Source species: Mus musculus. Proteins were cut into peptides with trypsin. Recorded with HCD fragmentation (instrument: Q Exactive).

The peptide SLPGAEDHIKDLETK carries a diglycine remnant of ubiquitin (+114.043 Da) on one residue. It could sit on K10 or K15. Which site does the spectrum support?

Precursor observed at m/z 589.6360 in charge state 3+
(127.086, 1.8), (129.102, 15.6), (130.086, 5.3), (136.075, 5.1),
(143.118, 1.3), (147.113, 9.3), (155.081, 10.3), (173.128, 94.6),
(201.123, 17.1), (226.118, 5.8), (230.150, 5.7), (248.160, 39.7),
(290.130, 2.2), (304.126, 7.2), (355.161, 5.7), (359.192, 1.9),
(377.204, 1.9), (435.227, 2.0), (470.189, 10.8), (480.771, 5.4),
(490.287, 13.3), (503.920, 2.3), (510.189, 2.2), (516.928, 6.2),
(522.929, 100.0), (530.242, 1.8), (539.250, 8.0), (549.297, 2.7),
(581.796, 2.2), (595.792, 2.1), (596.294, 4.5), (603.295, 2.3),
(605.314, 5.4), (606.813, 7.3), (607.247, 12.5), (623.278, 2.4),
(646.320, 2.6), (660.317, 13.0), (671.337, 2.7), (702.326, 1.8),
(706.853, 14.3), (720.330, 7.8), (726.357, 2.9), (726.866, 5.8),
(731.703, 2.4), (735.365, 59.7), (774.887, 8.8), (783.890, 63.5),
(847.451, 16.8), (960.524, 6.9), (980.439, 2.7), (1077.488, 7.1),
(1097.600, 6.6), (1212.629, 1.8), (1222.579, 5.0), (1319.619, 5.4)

Ion(s) y1 at 147.113, y2 at 248.160 and y4 at 490.287: match for K10, no match for K15. SLPGAEDHIK[GG]DLETK, modified at K10.

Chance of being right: 99%
Fragment ions:
127.09 → int. PG-CO
129.10 → y1-H2O
130.09 → y1-NH3
147.11 → y1
155.08 → int. PG
173.13 → a2
201.12 → b2
226.12 → int. PGA
230.15 → y2-H2O
248.16 → y2
355.16 → int. PGAE
359.19 → y3-H2O
377.20 → y3
470.19 → int. PGAED
480.77 → y7++
490.29 → y4
522.93 → y13+++
549.30 → y8++
581.80 → b10++
605.31 → y5
606.81 → y9++
607.25 → int. PGAEDH
671.34 → y10++
706.85 → y11++
726.36 → y12-H2O++
735.37 → y12++
774.89 → y13-H2O++
783.89 → y13++
847.45 → y6
1097.60 → y8
1212.63 → y9